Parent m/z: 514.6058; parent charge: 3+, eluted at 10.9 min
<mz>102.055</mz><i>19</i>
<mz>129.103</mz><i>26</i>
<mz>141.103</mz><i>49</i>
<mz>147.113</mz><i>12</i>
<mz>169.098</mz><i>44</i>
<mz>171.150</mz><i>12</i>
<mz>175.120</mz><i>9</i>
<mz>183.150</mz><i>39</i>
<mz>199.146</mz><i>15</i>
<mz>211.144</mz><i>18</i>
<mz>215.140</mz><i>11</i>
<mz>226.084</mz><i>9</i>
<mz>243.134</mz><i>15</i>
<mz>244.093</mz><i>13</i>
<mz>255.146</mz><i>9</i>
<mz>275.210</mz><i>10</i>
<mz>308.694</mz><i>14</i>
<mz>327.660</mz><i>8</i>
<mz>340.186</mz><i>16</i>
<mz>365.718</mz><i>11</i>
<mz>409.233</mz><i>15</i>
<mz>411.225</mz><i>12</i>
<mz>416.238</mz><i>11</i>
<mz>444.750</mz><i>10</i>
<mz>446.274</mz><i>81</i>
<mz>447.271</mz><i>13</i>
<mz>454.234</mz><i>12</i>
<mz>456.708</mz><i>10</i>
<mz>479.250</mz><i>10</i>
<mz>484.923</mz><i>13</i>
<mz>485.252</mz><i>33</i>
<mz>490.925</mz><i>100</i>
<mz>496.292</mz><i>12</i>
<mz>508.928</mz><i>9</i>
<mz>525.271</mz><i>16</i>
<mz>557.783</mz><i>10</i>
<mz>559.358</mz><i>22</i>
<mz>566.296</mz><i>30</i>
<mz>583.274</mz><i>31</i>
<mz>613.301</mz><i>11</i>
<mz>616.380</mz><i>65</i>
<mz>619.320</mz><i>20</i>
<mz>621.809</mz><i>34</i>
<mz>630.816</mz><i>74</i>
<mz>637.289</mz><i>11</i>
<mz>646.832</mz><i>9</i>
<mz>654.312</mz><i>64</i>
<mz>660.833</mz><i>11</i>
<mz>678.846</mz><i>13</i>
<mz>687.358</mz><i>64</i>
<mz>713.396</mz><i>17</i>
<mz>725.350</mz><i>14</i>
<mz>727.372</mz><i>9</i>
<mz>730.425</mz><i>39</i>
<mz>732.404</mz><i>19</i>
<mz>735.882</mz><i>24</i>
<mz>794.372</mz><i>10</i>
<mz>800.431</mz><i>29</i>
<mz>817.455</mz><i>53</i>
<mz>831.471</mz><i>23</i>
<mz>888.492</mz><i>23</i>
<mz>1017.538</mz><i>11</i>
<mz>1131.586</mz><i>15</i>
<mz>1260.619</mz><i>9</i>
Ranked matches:
- APIENEASNGLGNKK (99%)
Modifications: none
Chemical formula: C64H108N20O24
Calculated monoisotopic mass: 1540.7845 Da
Cleavages seen: 13 of 14
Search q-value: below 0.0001
From protein: Peptidyl-prolyl cis-trans isomerase (ppiB-2, Q72AW7)
Position in protein: 66-80
Organism: Nitratidesulfovibrio vulgaris
Measured neutral mass: 1540.796 Da
Residues whose order the peaks leave open: G12-N13
Matched peaks: imm(E) 102.055, y1-H2O 129.103, a2 141.103, y1 147.113, b2 169.098, internal PI-CO 183.150, internal PI 211.144, internal IE-CO 215.140, internal EN-H2O 226.084, internal IE 243.134, internal EN 244.093, y2 275.210, y6++ 308.694, internal PIE 340.186, y7++ 365.718, y8++ 409.233, b4 411.225, y9++ 444.750, y4 446.274, internal PIEN 454.234, y14+++ 490.925, prec-NH3+++ 508.928, b5 525.271, y11-NH3++ 557.783, y5 559.358, y11++ 566.296, internal PIENE 583.274, y6 616.380, y12-H2O++ 621.809, y12++ 630.816, b6-NH3 637.289, b6 654.312, y13-NH3++ 678.846, y13++ 687.358, y7-NH3 713.396, b7 725.350, y14-NH3++ 727.372, y7 730.425, y14++ 735.882, b8-H2O 794.372, y8-NH3 800.431, y8 817.455, y9 888.492, y10 1017.538, y11 1131.586, y12 1260.619
Probably mixed in: VVVLGDGSKR, 2+, precursor 515.31. Ions: y1 175.120, b2 199.146, y4 447.271, y6 619.320, y7 732.404, y8 831.471

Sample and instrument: Organisms in this study: Nitratidesulfovibrio vulgaris str. Hildenborough and Methanococcus maripaludis S2. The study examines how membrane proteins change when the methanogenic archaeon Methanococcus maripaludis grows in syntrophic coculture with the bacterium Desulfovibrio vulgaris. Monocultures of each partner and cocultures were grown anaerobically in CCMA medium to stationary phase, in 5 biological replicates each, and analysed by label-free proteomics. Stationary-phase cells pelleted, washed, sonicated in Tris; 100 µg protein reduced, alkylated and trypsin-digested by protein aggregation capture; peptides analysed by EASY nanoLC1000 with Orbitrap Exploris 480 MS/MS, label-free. For digestion, trypsin was used. Instrument used: Orbitrap Exploris 480. Fragmentation used: HCD.